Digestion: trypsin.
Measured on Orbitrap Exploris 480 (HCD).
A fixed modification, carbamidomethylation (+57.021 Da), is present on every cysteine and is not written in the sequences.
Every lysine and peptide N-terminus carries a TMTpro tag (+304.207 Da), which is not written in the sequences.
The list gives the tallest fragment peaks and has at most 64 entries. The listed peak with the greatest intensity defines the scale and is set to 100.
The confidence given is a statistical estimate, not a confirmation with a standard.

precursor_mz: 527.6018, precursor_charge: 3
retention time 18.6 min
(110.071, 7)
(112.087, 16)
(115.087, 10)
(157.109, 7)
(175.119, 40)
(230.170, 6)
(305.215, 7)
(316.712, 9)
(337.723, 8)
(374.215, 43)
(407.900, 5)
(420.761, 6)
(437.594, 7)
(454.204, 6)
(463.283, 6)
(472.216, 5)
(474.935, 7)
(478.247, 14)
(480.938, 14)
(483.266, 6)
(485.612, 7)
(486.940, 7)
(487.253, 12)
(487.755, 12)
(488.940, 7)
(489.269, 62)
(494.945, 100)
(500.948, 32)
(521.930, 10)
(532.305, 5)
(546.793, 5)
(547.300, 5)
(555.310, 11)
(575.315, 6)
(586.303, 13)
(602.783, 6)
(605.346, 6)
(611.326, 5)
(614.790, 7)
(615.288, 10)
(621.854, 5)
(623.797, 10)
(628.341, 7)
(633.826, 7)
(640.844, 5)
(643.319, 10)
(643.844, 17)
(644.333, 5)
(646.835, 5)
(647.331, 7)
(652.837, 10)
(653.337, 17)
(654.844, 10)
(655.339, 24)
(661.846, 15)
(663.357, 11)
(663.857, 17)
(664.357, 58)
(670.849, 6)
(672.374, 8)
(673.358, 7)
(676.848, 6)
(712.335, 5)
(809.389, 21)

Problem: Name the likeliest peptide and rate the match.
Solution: GRRPS[Phospho]GPDGAAR
Probability correct: 0.99

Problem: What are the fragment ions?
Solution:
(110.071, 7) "?"
(112.087, 16) "immonium R-NH3"
(115.087, 10) "?"
(157.109, 7) "y1-H2O"
(175.119, 40) "y1"
(230.170, 6) "?"
(305.215, 7) "cleaved tag"
(316.712, 9) "?"
(337.723, 8) "b3²⁺"
(374.215, 43) "y4"
(407.900, 5) "?"
(420.761, 6) "b5-H3PO4²⁺"
(437.594, 7) "?"
(454.204, 6) "?"
(463.283, 6) "?"
(472.216, 5) "y5-NH3"
(474.935, 7) "?"
(478.247, 14) "?"
(480.938, 14) "?"
(483.266, 6) "?"
(485.612, 7) "?"
(486.940, 7) "?"
(487.253, 12) "?"
(487.755, 12) "?"
(488.940, 7) "?"
(489.269, 62) "?"
(494.945, 100) "prec-H3PO4³⁺"
(500.948, 32) "?"
(521.930, 10) "prec-NH3³⁺"
(532.305, 5) "?"
(546.793, 5) "b7²⁺"
(547.300, 5) "b7²⁺ M+1"
(555.310, 11) "b8-H3PO4²⁺"
(575.315, 6) "?"
(586.303, 13) "y6"
(602.783, 6) "?"
(605.346, 6) "?"
(611.326, 5) "?"
(614.790, 7) "?"
(615.288, 10) "?"
(621.854, 5) "?"
(623.797, 10) "b9-H2O²⁺"
(628.341, 7) "?"
(633.826, 7) "?"
(640.844, 5) "?"
(643.319, 10) "y7"
(643.844, 17) "?"
(644.333, 5) "?"
(646.835, 5) "?"
(647.331, 7) "?"
(652.837, 10) "?"
(653.337, 17) "?"
(654.844, 10) "?"
(655.339, 24) "?"
(661.846, 15) "?"
(663.357, 11) "?"
(663.857, 17) "?"
(664.357, 58) "?"
(670.849, 6) "?"
(672.374, 8) "?"
(673.358, 7) "?"
(676.848, 6) "?"
(712.335, 5) "y8-H3PO4"
(809.389, 21) "y9-H3PO4"

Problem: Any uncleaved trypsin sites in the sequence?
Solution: Yes, 1: after R2.